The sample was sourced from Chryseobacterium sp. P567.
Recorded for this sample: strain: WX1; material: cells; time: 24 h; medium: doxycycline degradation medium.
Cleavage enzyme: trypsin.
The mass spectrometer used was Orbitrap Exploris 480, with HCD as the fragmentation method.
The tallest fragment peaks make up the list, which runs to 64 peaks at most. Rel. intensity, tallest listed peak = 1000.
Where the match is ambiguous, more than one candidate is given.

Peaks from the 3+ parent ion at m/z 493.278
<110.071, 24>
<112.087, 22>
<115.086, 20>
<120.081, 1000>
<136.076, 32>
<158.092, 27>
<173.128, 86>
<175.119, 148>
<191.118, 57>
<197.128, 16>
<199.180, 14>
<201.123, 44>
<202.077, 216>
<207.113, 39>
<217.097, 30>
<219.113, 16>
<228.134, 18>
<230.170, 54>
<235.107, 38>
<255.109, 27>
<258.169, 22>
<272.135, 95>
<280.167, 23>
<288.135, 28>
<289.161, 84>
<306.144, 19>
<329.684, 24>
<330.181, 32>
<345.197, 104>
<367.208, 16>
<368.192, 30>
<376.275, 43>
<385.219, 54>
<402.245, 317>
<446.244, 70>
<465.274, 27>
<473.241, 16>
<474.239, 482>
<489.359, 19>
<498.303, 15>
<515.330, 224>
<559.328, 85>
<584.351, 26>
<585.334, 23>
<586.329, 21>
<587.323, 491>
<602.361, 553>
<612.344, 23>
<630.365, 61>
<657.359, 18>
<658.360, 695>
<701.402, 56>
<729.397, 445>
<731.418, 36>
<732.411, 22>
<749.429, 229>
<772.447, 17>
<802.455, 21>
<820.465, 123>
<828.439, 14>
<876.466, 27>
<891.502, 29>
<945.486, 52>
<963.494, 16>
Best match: (+229.16)-DEIAAFSLLNR, 99%
Modifications: a TMT 6/10/11-plex tag on the N-terminus | Molecular formula: C63[13C]4H109N16[15N]O20 | Share of listed intensity explained: 90% | Stretches of unproven order: none
Ion assignments: 112.087 [immonium R-NH3] | 120.081 [immonium F] | 158.092 [y1-NH3] | 173.128 [int. SL-CO] | 175.119 [y1] | 191.118 [int. AF-CO] | 201.123 [int. SL] | 207.113 [int. FS-CO] | 217.097 [int. FS-H2O] | 219.113 [int. AF] | 228.134 [int. LN] | 230.170 [intact tag] | 235.107 [int. FS] | 258.169 [y4²⁺] | 272.135 [y2-NH3] | 288.135 [int. AFS-H2O] | 289.161 [y2] | 306.144 [int. AFS] | 345.197 [b1] | 385.219 [y3-NH3] | 402.245 [y3] | 446.244 [a2] | 474.239 [b2] | 498.303 [y4-NH3] | 515.330 [y4] | 559.328 [a3] | 584.351 [y5-H2O] | 585.334 [y5-NH3] | 587.323 [b3] | 602.361 [y5] | 630.365 [a4] | 658.360 [b4] | 701.402 [a5] | 729.397 [b5] | 731.418 [y6-H2O] | 749.429 [y6] | 802.455 [y7-H2O] | 820.465 [y7] | 876.466 [b6] | 891.502 [y8] | 945.486 [b7-H2O] | 963.494 [b7]